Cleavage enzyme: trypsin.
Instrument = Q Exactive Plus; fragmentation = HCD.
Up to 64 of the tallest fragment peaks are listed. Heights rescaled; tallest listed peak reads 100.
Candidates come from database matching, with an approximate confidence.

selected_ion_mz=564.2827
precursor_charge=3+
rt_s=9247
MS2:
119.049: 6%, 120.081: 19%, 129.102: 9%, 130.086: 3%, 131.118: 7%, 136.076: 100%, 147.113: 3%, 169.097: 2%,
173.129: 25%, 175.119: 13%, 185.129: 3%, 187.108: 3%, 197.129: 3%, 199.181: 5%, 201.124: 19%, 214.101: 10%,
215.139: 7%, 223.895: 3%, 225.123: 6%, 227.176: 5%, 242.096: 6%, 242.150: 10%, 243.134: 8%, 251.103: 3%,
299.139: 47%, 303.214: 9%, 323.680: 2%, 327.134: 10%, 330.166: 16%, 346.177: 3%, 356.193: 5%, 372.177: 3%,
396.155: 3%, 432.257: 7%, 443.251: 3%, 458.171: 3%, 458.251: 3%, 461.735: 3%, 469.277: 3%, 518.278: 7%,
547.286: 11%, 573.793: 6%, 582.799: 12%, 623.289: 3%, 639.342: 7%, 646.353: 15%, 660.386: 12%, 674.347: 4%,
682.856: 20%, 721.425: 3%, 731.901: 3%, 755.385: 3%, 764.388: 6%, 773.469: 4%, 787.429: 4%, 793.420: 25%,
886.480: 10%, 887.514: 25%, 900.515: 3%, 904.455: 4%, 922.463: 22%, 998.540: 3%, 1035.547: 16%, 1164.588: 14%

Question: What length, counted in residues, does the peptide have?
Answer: Length: 13 residues.

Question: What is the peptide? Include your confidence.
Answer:
* YYSIELEFVDEKR: high, 99%

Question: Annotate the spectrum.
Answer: Imm-F (120.081), Imm-Y (136.076), internal SI-CO (173.129), y1 (175.119), internal SI (201.124), internal IE-CO (215.139), internal IE-H2O (225.123), internal IE (243.134), internal YS (251.103), a2 (299.139), y2 (303.214), y5++ (323.680), b2 (327.134), internal SIE (330.166), internal ELE (372.177), b3-H2O (396.155), y3 (432.257), internal SIEL (443.251), y7++ (461.735), y8++ (518.278), y4 (547.286), y9-H2O++ (573.793), y9++ (582.799), y10++ (639.342), y5 (646.353), y11-NH3++ (674.347), y11++ (682.856), y12-H2O++ (755.385), y12++ (764.388), y6 (793.420), y7-H2O (904.455), y7 (922.463), y8 (1035.547), y9 (1164.588)

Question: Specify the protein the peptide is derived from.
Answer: TEP1-F (Tep4, M9PDR0), residues 477 to 489.